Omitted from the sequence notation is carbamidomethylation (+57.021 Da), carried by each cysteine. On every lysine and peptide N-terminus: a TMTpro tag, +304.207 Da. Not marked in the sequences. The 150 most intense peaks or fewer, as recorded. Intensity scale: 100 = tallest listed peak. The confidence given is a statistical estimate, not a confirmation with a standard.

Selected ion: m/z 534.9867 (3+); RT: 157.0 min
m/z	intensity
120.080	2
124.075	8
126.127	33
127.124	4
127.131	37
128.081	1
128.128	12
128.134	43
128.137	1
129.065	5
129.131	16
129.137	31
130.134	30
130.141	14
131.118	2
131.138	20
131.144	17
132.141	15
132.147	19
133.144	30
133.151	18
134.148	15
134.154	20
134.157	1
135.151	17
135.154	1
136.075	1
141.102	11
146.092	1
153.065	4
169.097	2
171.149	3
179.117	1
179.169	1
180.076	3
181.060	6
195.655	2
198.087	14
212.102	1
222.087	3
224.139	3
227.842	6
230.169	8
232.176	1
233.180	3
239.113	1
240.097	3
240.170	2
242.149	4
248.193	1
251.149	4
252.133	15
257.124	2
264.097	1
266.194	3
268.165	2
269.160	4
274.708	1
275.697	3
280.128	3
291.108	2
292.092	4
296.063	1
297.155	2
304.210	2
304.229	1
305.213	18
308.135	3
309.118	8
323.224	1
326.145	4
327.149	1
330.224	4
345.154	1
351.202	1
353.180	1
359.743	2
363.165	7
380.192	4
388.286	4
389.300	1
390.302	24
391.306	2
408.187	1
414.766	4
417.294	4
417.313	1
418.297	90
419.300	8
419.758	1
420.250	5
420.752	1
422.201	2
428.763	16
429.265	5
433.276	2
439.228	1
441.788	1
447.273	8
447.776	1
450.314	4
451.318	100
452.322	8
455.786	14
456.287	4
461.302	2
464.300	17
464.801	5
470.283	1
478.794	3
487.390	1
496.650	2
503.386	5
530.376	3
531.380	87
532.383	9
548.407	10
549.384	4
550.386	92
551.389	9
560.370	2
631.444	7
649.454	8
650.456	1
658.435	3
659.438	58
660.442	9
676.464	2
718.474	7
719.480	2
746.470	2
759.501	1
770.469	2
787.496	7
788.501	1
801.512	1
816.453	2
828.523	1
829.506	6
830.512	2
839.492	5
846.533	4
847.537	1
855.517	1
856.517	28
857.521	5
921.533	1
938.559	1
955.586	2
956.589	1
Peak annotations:
ion	m/z
y1 +K	451.318
y2 +V	550.386
y2(2+)	275.697
y3 +V	649.454
y4 +S[Phospho]	816.453
b1 +I	418.297
b2 +L	531.380
b3 +Q	659.438
b4 +Q	787.496
y4-98	718.474
y4-98(2+)	359.743
y5-98	846.533
b4-17	770.469
b5-98	856.517
b6-98	955.586
a1	390.302
a2	503.386
a3	631.444
a4	759.501
LQ internal	242.149
QQ internal	257.124
QS[Phospho] internal	296.063
intact tag	305.213
reporter	126.127
reporter	127.124
reporter	127.131
reporter	128.128
reporter	128.134
reporter	128.137
reporter	129.131
reporter	129.137
reporter	130.134
reporter	130.141
reporter	131.138
reporter	131.144
reporter	132.141
reporter	132.147
reporter	133.144
reporter	133.151
reporter	134.148
reporter	134.154
reporter	134.157
reporter	135.151
reporter	135.154
a1 13C	391.306
b1 13C	419.300
y1 13C	452.322
b2 13C	532.383
y2 13C	551.389
y3 13C	650.456
b3 13C	660.442
y4-98 13C	719.480
b4 13C	788.501
y5-98 13C	847.537
b5-98 13C	857.521
b6-98 13C	956.589
First choice: ILQQS[Phospho]VVK
ID confidence: high
Modified residues: phosphorylation on S5 | Calculated mass: 1601.9403 Da | Error: -1.3 ppm | Explained intensity: 75% | Bond coverage: 7 of 7 | Protein: Phosducin-like protein 3 (PDCL3, Q9H2J4) | Stretches of unproven order: none

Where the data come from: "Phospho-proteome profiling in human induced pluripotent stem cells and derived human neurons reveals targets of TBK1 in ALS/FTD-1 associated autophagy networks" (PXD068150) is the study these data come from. The sample material stems from Homo sapiens. Sample details: method: TMTpro 18-plex, Orbitrap HCD MS2. Digest: trypsin. The data were collected using HCD fragmentation.